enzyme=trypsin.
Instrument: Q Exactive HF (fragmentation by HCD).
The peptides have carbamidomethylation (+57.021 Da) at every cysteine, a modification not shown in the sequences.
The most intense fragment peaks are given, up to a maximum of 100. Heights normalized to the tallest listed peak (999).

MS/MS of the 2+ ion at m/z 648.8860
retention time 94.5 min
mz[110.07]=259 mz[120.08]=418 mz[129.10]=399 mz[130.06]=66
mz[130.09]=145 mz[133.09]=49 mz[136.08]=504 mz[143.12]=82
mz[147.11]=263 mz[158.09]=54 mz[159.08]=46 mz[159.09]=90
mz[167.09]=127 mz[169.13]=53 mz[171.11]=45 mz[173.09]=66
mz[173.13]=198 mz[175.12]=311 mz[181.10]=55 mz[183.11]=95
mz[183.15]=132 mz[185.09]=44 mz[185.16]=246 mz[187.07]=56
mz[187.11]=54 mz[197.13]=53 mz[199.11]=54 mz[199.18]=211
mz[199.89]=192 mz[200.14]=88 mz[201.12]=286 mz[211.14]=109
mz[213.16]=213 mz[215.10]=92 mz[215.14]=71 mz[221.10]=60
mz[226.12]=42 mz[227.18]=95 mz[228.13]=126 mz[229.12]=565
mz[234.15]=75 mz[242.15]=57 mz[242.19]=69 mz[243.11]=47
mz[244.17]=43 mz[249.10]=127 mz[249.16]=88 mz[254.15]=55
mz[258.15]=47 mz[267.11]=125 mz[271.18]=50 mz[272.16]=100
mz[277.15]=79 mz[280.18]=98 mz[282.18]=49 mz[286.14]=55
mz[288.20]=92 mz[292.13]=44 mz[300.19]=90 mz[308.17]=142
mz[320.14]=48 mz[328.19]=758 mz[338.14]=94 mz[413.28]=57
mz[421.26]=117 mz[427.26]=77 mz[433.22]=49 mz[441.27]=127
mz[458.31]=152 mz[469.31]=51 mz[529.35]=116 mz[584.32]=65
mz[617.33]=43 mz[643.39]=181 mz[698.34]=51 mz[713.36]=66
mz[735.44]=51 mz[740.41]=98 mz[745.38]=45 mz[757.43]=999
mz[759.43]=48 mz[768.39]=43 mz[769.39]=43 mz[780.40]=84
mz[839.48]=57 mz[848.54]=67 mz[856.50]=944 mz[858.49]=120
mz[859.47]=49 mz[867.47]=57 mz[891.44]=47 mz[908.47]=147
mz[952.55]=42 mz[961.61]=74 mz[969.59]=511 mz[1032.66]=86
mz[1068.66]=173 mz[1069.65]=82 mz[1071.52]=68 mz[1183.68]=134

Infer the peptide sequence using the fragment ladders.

The 2+ precursor ion, m/z 648.8860, has neutral mass 1295.757 Da.

y ladder as read from the C-terminus, with water plus a proton (19.018) as the base:
y1 175.12: +156.10 = R
y2 288.20: +113.08 = L/I
y4 458.31: +170.11 = a gap that fits A + V, or G + L/I (order open)
y5 529.35: +71.04 = A
y6 643.39: +114.04 = N
y7 757.43: +114.04 = N
y8 856.50: +99.07 = V
y9 969.59: +113.09 = L/I
y10 1068.66: +99.07 = V
y11 1183.68: +115.02 = D
Interval from the last y ion to the full peptide (MH+): 113.08 = L/I

Beginning at a proton (1.007), read the b ions from the N-terminus:
b2 229.12: +228.11 = a gap that fits D + L/I, or E + V, or M + P (order open)
b3 328.19: +99.07 = V
b4 441.27: +113.08 = L/I

These singly charged ions give only part of the sequence: LDVLVNNA{170.11}LR. L is written for L/I.

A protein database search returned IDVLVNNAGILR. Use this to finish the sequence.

Gap 170.11 -> GI (170.106)
Whole peptide: calculated 1295.756 Da, measured 1295.757.

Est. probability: 99%
Peak identities: internal-GI-CO 143.12, y1-NH3 158.09, internal-GI 171.11, y1 175.12, internal-VL-CO 185.16, internal-DV-CO 187.11, internal-IL-CO 199.18, a2 201.12, internal-VL 213.16, internal-DV 215.10, internal-IL 227.18, b2 229.12, internal-AGI 242.15, internal-NAG 243.11, y2-NH3 271.18, y2 288.20, a3 300.19, b3 328.19, a4 413.28, internal-DVLV 427.26, b4 441.27, y4 458.31, y5 529.35, y6 643.39, y7-NH3 740.41, y7 757.43, y8-NH3 839.48, y8 856.50, y9 969.59, y10 1068.66, y11 1183.68